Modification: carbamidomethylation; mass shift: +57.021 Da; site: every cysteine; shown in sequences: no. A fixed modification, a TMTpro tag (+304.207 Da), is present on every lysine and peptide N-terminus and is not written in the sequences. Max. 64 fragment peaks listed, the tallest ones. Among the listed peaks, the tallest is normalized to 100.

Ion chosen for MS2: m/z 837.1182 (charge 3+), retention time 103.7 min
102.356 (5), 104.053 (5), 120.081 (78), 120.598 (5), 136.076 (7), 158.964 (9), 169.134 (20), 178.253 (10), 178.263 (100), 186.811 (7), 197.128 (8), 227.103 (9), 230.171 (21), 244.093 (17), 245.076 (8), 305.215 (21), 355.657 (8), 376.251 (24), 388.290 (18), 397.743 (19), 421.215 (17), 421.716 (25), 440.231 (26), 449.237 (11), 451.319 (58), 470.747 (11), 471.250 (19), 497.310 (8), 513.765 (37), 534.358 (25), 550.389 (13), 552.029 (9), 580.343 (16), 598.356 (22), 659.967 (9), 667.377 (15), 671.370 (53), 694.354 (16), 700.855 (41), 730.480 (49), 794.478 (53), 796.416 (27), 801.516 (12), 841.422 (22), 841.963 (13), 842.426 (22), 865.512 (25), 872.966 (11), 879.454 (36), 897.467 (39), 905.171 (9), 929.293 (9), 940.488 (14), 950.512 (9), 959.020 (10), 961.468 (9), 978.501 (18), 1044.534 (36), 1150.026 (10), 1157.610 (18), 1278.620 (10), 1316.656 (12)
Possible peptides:
* AGFSETFLNEMIAPVM(ox)K, probability 99%
Modifications: oxidation on M16; Elemental formula: C101[13C]14H183N21[15N]4O32S2; Calculated monoisotopic mass: 2508.3253 Da; Error: +3.0 ppm; Explained intensity: 44%; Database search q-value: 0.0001; Protein: Prenylcysteine oxidase 1 (Pcyox1, Q9CQF9); Location: 206-222; Species: Mus musculus; Measured neutral mass: 2508.333 Da
Fragment ions: imm. M 104.05, imm. F 120.08, whole tag 305.22, b1 376.25, y4^2+ 397.74, y1 451.32, y2-64 534.36, b3 580.34, y2 598.36, b4 667.38, y4-64 730.48, y4 794.48, b5 796.42, y5-64 801.52, y5 865.51, b6-18 879.45, b6 897.47, b7 1044.53, b8 1157.61

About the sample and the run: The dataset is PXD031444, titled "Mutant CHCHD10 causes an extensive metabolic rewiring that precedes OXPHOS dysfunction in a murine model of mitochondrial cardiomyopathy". organism=Mus musculus. The sample: material: heart. Peptides were produced with trypsin as the protease. For these measurements the instrument was Orbitrap Fusion Lumos and fragmentation was done by HCD.